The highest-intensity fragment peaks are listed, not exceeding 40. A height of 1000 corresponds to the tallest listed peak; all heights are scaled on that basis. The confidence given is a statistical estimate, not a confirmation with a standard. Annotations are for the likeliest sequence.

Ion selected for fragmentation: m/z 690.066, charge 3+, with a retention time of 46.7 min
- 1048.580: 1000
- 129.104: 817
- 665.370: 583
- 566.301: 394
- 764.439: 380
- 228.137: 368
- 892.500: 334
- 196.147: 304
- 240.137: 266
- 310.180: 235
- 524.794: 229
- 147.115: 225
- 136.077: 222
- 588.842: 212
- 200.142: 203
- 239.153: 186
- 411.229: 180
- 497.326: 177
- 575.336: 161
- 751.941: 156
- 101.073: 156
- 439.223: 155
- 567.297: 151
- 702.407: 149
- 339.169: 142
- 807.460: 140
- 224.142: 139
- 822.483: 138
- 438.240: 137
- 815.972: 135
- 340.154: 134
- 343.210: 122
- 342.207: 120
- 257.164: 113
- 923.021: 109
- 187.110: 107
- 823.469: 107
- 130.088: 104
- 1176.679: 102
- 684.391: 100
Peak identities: 147.115 is y1 +K, 310.180 is y2 +Y, 822.483 is y7, 1048.580 is y9 +PE, 524.794 is y9^2, 1176.679 is y10 +K, 588.842 is y10^2, 702.407 is y12^2 +VQ, 751.941 is y13^2 +V, 815.972 is y14^2 +Q, 339.169 is b3 +QID[Dehydrated], 438.240 is b4 +V, 566.301 is b5 +Q, 665.370 is b6 +V, 764.439 is b7 +V, 892.500 is b8 +Q, 129.104 is y1-H2O, 130.088 is y1-NH3, 807.460 is y14-NH3^2, 224.142 is b2-H2O, 101.073 is a1, 684.391 is parent-NH3^3, 200.142 is internal VQ-CO, 228.137 is internal VQ, 257.164 is internal QK, 136.077 is imm(Y)
Putative peptide: QID[Dehydrated]VQVVQKPETAVQLYK
Probability: 0.50

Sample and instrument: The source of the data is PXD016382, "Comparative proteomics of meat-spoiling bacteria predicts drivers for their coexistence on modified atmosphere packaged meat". Experimental condition: material: bacterial cells; medium: meat simulation medium; time: exponential growth phase. Proteolysis was carried out with trypsin. Mass spectrometer Q Exactive HF-X, fragmentation HCD.